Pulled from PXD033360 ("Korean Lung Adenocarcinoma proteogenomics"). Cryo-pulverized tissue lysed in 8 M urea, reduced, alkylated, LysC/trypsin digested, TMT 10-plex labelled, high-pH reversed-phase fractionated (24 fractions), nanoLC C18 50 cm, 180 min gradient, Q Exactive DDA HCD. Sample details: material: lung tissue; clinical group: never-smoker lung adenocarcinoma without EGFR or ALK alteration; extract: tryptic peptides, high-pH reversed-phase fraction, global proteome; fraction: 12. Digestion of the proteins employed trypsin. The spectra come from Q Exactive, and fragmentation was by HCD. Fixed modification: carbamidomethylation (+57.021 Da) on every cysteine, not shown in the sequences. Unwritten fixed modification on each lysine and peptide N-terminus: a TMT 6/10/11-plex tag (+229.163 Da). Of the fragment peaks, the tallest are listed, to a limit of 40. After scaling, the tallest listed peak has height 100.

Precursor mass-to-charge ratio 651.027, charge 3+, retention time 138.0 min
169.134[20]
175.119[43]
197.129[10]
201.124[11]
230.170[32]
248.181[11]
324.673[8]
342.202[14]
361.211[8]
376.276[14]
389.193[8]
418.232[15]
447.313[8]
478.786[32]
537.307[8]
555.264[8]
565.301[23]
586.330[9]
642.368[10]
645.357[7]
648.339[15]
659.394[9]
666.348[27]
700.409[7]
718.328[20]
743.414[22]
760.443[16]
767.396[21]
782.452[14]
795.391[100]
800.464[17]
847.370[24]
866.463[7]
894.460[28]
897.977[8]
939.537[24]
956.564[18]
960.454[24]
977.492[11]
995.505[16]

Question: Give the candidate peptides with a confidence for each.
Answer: MGFTEVTPVTGASLRR [99%]

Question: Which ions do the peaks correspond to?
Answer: 169.134 is int. PV-CO, 175.119 is y1, 197.129 is int. PV, 201.124 is int. VT, 230.170 is cleaved tag, 361.211 is b1, 418.232 is b2, 478.786 is y9^2+, 537.307 is a3, 565.301 is b3, 642.368 is y6-NH3, 645.357 is prec-NH3^3+, 648.339 is b4-H2O, 659.394 is y6, 666.348 is b4, 743.414 is y7-NH3, 760.443 is y7, 767.396 is a5, 795.391 is b5, 866.463 is a6, 894.460 is b6, 939.537 is y9-NH3, 956.564 is y9, 977.492 is b7-H2O, 995.505 is b7

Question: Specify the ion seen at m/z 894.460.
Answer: The peak at m/z 894.460 comes from b6, that is, the first 6 residues (MGFTEV), charge 1+.

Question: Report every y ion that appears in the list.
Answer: y1, y6, y7 and y9.